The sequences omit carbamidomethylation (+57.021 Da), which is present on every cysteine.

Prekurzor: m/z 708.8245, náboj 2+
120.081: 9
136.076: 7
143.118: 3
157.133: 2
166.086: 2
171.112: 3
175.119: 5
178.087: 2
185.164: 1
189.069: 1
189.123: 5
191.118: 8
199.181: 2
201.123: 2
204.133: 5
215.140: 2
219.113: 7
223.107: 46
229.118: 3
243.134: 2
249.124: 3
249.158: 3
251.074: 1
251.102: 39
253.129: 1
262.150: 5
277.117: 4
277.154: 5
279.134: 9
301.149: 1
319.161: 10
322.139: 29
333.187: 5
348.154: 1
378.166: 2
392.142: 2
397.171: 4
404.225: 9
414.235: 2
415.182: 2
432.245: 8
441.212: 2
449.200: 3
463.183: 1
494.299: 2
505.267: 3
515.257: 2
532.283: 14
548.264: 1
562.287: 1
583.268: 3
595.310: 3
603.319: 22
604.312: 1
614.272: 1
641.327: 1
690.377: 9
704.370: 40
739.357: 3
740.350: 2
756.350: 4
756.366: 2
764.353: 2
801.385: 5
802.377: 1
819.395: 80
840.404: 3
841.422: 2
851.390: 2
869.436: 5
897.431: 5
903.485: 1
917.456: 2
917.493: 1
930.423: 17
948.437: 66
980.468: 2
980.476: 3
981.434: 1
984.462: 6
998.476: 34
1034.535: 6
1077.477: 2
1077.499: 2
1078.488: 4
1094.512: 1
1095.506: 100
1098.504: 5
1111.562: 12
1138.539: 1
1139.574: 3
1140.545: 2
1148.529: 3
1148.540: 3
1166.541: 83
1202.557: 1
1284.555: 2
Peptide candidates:
- SYAFEDTAQAASR (99%)
Modified residues: none
Molecular formula: C60H89N17O23
Theoretical neutral mass: 1415.6317 Da
Explained intensity: 73%
Bonds covered: 11 of 12
Observed mass: 1415.634 Da
Peptide ends: one end was not made by the enzyme
Assigned peaks:
120.081: imm(F)
136.076: imm(Y)
175.119: y1
191.118: internal AF-CO
219.113: internal AF
223.107: a2
249.124: internal FE-CO
251.102: b2
262.150: y2
277.117: internal FE
301.149: internal TAQ
322.139: b3
333.187: y3
348.154: internal AFE
392.142: internal FED
404.225: y4
463.183: internal AFED
515.257: y5-NH3
532.283: y5
603.319: y6
704.370: y7
801.385: y8-H2O
819.395: y8
930.423: y9-H2O
948.437: y9
1077.499: y10-H2O
1078.488: y10-NH3
1095.506: y10
1148.529: y11-H2O
1166.541: y11

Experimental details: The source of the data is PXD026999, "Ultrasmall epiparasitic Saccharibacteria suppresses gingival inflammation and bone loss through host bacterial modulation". organism=Schaalia odontolytica. Cells grown 24 h in BHI; SDS boiling, freeze-thaw and washes to purify cell walls; mutanolysin release of cell wall proteins; FASP trypsin digestion; C18 cleanup; nanoLC-MS/MS on Orbitrap Fusion. Conditions of this sample: material: cell wall; medium: brain heart infusion (BHI) broth; time: 24 h growth; extract: mutanolysin-released cell wall proteins. Protein digestion was performed with trypsin. Instrument for these spectra: Orbitrap Fusion.